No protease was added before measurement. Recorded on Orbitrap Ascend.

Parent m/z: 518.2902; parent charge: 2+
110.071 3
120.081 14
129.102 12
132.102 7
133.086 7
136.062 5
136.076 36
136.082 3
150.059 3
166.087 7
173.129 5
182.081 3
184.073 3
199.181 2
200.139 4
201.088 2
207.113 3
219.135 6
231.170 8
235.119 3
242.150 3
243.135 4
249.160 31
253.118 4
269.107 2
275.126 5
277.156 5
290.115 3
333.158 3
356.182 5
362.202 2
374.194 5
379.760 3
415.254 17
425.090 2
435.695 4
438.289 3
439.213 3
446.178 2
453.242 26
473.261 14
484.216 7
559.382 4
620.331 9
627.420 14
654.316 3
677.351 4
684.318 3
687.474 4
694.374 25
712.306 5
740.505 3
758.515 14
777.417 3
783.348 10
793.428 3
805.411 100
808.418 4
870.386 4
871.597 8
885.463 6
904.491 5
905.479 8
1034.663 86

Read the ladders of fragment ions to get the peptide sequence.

The precursor appears at m/z 518.2902 with charge 2+; its neutral mass is 1034.566 Da.

The b series goes from the N-terminus, and its starting value is a proton (1.007):
b2 275.126: +274.119 = tentatively H + H
b3 374.194: +99.068 = V
b4 473.261: +99.067 = V
b5 620.331: +147.070 = F
b6 677.351: +57.020 = G
b7 805.411: +128.060 = Q
Final b -> MH+ less water: 212.15 = a gap that could be L/I + V

Result: [gap 274.119]VVFGQ[gap 212.15], incomplete where a mass is shown.

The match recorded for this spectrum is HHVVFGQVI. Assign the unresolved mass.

The gap of 274.119 is HH, calculated 274.118.
The gap of 212.15 is VI, calculated 212.152.
Peptide mass: 1034.566 Da (calculated).

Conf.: near certain, 99%
Annotated peaks: 110.071 immonium H, 120.081 immonium F, 132.102 y1, 231.170 y2, 275.126 b2, 333.158 FGQ internal, 356.182 b3-H2O, 374.194 b3, 473.261 b4, 620.331 b5, 677.351 b6, 777.417 a7, 805.411 b7
Likely interfering peptide: YLAKVKSLL [z=2] - 277.156 b2, 559.382 y5, 687.474 y6, 758.515 y7, 871.597 y8